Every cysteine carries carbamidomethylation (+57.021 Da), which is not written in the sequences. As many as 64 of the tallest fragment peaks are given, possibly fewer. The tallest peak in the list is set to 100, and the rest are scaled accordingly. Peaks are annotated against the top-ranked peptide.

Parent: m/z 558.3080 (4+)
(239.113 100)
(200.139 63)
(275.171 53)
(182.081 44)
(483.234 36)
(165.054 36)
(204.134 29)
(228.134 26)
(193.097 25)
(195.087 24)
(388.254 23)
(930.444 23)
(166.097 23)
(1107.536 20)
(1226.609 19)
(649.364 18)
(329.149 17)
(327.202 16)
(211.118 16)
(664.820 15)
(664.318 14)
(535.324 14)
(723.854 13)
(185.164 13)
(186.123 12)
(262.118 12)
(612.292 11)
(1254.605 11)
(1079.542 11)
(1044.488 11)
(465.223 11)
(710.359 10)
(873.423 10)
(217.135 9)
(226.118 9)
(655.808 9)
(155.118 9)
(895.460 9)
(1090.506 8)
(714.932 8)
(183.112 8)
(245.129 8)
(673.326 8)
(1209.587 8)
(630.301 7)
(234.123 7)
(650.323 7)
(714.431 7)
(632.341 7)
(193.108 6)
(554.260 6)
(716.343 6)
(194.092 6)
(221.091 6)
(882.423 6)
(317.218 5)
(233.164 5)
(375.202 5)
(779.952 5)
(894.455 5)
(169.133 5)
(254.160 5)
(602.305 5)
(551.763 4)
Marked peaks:
  204.134 y(2) +GK
  275.171 y(3) +A
  388.254 y(4) +I
  535.324 y(5) +F
  649.364 y(6) +N
  228.134 b(2) +NI
  327.202 b(3) +V
  186.123 y(2)-H2O
  632.341 y(6)-NH3
  200.139 a(2)
  375.202 internal LNF
Sequence: NIVIKEEKDNLDGLNFIAGK - high
Mods: none | Chemical formula: C99H164N26O32 | Theoretical neutral mass: 2229.2005 Da | Precursor mass error: +1.1 ppm | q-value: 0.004 | Source protein: Glucose-6-phosphate isomerase (pgi, A3DBX9) | Position in protein: 337-356 | Species: Acetivibrio thermocellus | Residues whose order the peaks leave open: N1-I2, I4-L14, G19-K20

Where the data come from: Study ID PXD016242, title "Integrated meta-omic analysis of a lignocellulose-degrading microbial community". The sample: organism: SEM1b microbial consortium (Ruminiclostridium thermocellum, Coprothermobacter proteolyticus, Methanothermobacter thermautotrophicus and others); material: cells from culture; medium: spruce cellulose medium; time: 18 h. Peptides were generated by digestion with trypsin. Fragmentation was carried out by HCD, with Q Exactive as the instrument.